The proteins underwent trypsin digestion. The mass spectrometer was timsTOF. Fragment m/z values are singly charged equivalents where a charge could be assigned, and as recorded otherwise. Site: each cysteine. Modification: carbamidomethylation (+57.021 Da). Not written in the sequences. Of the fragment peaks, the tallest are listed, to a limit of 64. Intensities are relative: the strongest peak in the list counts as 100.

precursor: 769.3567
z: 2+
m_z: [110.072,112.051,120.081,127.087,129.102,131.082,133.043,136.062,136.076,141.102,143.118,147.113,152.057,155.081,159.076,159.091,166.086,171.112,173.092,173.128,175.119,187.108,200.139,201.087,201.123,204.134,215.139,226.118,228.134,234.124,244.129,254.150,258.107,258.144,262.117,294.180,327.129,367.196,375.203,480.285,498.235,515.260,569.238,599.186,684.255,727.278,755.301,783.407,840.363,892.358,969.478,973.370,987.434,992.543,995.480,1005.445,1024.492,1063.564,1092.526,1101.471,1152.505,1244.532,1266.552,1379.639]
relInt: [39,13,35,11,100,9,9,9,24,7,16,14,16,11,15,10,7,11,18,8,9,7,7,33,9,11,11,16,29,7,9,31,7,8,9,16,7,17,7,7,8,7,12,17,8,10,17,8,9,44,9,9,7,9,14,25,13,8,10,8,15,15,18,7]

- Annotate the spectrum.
  166.086 -> y(1), 294.180 -> y(2), 569.238 -> y(4), 755.301 -> y(6), 892.358 -> y(7), 1005.445 -> y(8), 1152.505 -> y(9), 1266.552 -> y(10), 1379.639 -> y(11), 159.076 -> b(2), 783.407 -> b(7), 969.478 -> b(9), 1244.532 -> b(11), 987.434 -> y(8)-H2O, 254.150 -> b(3)-H2O, 515.260 -> b(5)-H2O, 131.082 -> a(2), 375.203 -> int(INF), 110.072 -> imm(H), 120.081 -> imm(F), 133.043 -> imm(C(cam))

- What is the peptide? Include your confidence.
  GTINFLHADCDKF, probability 0.99

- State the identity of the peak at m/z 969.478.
  Ion: b(9). m/z: 969.478. Corresponds to the first 9 residues (GTINFLHAD), charge 1+.

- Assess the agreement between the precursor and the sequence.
  We calculate m/z 769.3588, so the error is -2.8 ppm.

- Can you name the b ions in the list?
  b2, b7, b9 and b11.

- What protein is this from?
  Endoplasmic reticulum resident protein 44 (Erp44, Q9D1Q6), residues 292 to 304.